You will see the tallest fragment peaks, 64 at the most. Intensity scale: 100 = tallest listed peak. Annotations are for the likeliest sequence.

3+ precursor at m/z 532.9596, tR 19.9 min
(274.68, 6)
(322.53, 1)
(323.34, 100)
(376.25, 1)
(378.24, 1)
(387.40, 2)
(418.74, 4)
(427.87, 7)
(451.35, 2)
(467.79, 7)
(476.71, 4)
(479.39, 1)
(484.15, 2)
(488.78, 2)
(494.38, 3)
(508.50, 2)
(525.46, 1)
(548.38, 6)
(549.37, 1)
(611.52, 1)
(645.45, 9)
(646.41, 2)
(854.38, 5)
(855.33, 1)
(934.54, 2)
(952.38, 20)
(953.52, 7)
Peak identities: [(274.68, "y2++"), (323.34, "y3++"), (376.25, "b1"), (427.87, "b6-H3PO4++"), (451.35, "y1"), (467.79, "b6-H2O++"), (548.38, "y2"), (549.37, "y2 isotope"), (645.45, "y3"), (646.41, "y3 isotope"), (854.38, "b6-H3PO4"), (855.33, "b6-H3PO4 isotope"), (934.54, "b6-H2O"), (952.38, "b6"), (953.52, "b6 isotope")]
Candidates, best first:
1) (tmtpro)-APS(ph)PSQPPK(tmtpro) (0.98)
Modified residues: a TMTpro tag on the N-terminus, phosphorylation on S3 and a TMTpro tag on K9 | Elemental formula: C56[13C]14H116N13[15N]4O22P | Monoisotopic mass: 1595.8570 Da | Mass error: +0.0 ppm | Explained intensity: 88% | Backbone bonds with an ion: 4 of 8 | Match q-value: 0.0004 | Order taken from the database: P2-Q6

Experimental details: The material is from Mus musculus. Recorded for this sample: strain: Collaborative Cross strains (mixed in multiplex); material: kidney; treatment: fasted 6 hours; extract: Fe-NTA phosphopeptide enrichment; multiplexed samples: male and female mice of 58 Collaborative Cross strains plus pooled reference. enzyme=trypsin. The data were collected using CID fragmentation. Fragments were measured at unit resolution, so match them within 0.5 m/z.